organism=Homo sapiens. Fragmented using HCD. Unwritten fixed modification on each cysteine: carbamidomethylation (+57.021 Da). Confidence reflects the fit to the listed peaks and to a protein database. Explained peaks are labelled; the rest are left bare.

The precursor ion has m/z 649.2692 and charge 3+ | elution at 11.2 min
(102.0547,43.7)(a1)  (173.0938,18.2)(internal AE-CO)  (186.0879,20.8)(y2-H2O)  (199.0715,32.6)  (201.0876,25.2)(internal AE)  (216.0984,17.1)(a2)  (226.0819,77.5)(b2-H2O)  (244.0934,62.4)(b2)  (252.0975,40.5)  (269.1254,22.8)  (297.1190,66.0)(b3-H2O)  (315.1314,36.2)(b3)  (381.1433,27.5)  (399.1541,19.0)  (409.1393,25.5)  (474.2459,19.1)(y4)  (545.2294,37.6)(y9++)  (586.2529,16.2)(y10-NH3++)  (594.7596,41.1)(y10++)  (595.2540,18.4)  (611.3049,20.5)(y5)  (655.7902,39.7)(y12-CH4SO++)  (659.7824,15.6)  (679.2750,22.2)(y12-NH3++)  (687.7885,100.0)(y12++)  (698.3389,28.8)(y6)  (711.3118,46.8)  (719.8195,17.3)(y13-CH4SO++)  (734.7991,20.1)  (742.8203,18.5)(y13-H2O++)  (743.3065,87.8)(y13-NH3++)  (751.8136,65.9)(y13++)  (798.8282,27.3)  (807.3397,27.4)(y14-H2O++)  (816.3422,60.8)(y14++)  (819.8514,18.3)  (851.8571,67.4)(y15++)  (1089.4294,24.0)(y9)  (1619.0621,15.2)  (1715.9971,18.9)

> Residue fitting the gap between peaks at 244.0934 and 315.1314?
For a gap of 71.0380, the match is alanine (A), with residue mass 71.0371.

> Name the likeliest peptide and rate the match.
ENAEQGEVDM[+15.9949]ESHRNAN (99%)

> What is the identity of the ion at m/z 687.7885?
The identity of the m/z 687.7885 peak is y12++: the last 12 residues (GEVDMESHRNAN), charge 2+.